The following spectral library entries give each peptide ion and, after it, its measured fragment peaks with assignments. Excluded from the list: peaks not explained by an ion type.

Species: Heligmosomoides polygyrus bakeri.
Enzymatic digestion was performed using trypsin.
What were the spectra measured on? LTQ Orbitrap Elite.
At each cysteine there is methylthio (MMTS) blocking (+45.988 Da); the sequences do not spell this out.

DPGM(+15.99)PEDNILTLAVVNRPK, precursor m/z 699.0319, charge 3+
205.065 2 internal GM(+15.99)
215.139 4 internal LT
244.164 4 y2
252.098 4 b3-H2O
270.108 27 b3
302.118 4 internal PGM(+15.99)
353.147 5 b4-CH4SO
356.725 4 y6++
392.246 5 y7++
417.144 33 b4
448.788 6 y8++
456.176 4 internal PEDN
499.314 5 y9++
514.308 11 y4
555.854 3 y10++
569.258 7 internal PEDNI
609.335 3 y16+++
613.379 22 y5
660.691 11 y18+++
677.701 6 precursor-CH4SO+++
682.342 3 internal PEDNIL
712.447 27 y6
726.931 3 y13++
783.486 35 y7
791.455 3 y14++
830.971 8 y15-H2O++
839.978 100 y15++
855.284 3 b8-NH3
872.309 11 b8
896.572 14 y8
913.498 4 y16++
942.007 7 y17++
985.394 15 b9
997.616 25 y9
1110.701 10 y10
1181.514 7 b11-H2O
1199.523 3 b11
Confidence: 0.99

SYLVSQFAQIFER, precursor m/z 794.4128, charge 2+
120.080 8 Imm-F
175.118 7 y1
223.107 25 a2
251.102 60 b2
364.186 62 b3
451.229 14 y3
564.316 9 y4
763.410 28 y6
910.477 36 y7
1125.567 100 y9
Confidence: 0.99

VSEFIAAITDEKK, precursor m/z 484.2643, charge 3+
102.054 5 Imm-E
120.080 23 Imm-F
129.101 11 y1-H2O
159.111 25 a2
169.097 6 b2-H2O
187.106 23 b2
189.086 14 internal SE-CO
217.081 42 internal SE
233.164 24 internal FI-CO
249.123 14 internal EF-CO
256.167 4 internal IAA
259.108 4 internal EF-H2O
261.159 11 internal FI
275.207 14 y2
277.118 18 internal EF
298.139 9 b3-H2O
310.666 6 y5++
316.150 6 b3
332.197 7 internal FIA
364.150 52 internal SEF
367.206 6 y6++
386.238 5 y3-H2O
402.726 4 y7++
404.250 10 y3
438.245 10 y8++
477.234 10 internal SEFI
494.788 9 y9++
519.278 14 y4
568.321 16 y10++
576.302 5 b5
620.324 58 y5
623.837 3 y11-H2O++
632.842 6 y11++
647.342 5 b6
676.358 20 y12++
733.409 35 y6
804.446 54 y7
857.475 4 y8-H2O
875.482 100 y8
988.566 29 y9
1135.633 13 y10
Confidence: 0.99

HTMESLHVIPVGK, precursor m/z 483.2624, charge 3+
110.071 87 Imm-H
130.084 30 y1-NH3
186.123 12 y2-H2O
197.128 6 internal PV
204.131 57 y2
211.142 8 internal IP
233.095 3 internal TM
237.135 4 internal HV
239.116 18 b2
254.150 10 internal PVG
350.219 5 internal LHV
375.237 29 y7++
382.245 4 y4-H2O
400.255 59 y4
409.685 26 b7-H2O++
418.690 100 b7++
459.216 17 b8-H2O++
468.224 66 b8++
475.296 5 y9++
477.258 59 precursor-H2O+++
499.199 5 b4
513.340 23 y5
515.761 13 b9-H2O++
524.766 41 b9++
539.818 4 y10++
568.216 6 b5-H2O
586.229 10 b5
605.337 12 y11++
612.409 20 y6
655.861 17 y12++
671.317 7 a6
681.302 22 b6-H2O
699.313 27 b6
749.467 9 y7
836.372 7 b7
935.439 5 b8
1048.528 9 b9
Confidence: 0.99

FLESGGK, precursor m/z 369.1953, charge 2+
120.080 100 Imm-F
129.101 8 y1-H2O
147.112 5 y1
186.124 3 y2-H2O
204.134 8 y2
215.138 2 internal LE-CO
233.164 70 a2
243.131 2 internal LE
261.157 26 b2
295.660 2 y6++
348.187 32 y4
459.219 31 b4-H2O
477.230 83 b4
572.305 2 y6-H2O
590.314 50 y6
Confidence: 0.99